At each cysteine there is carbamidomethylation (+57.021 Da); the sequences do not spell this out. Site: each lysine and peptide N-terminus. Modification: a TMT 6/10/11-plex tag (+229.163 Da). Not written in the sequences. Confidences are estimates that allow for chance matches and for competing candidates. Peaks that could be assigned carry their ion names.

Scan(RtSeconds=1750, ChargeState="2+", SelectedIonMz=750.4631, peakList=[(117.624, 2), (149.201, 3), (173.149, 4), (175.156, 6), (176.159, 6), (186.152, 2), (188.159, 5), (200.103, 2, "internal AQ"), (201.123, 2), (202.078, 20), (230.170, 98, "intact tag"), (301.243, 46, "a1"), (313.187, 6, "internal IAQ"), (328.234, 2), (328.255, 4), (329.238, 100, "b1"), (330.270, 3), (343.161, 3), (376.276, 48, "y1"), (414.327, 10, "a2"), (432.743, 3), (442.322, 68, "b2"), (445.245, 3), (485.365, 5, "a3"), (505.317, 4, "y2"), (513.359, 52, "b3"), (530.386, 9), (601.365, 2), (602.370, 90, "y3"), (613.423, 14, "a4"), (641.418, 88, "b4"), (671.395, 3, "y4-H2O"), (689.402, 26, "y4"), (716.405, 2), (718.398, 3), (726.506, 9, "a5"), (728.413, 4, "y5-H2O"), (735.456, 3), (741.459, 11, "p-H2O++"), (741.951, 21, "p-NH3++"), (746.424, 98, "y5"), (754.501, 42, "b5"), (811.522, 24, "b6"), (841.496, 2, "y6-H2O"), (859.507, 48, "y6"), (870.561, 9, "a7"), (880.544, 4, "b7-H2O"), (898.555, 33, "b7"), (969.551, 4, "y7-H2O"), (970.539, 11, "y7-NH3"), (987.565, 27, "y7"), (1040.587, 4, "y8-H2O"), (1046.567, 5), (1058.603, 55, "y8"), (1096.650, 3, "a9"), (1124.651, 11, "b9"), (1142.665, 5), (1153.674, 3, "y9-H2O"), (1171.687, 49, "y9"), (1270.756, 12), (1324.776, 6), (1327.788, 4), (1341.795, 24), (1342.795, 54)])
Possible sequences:
  VIAQIGSPEK - secure
Molecular formula: C62[13C]8H120N14[15N]2O19
Precursor mass error: -0.6 ppm
Share of listed intensity explained: 85%
Stretches of unproven order: none

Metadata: Sample source (organism): Chryseobacterium sp. P567. Sample details: strain: WX1; material: cells; time: 24 h; medium: doxycycline degradation medium. The proteins were cleaved with trypsin. Acquisition: HCD on Orbitrap Exploris 480.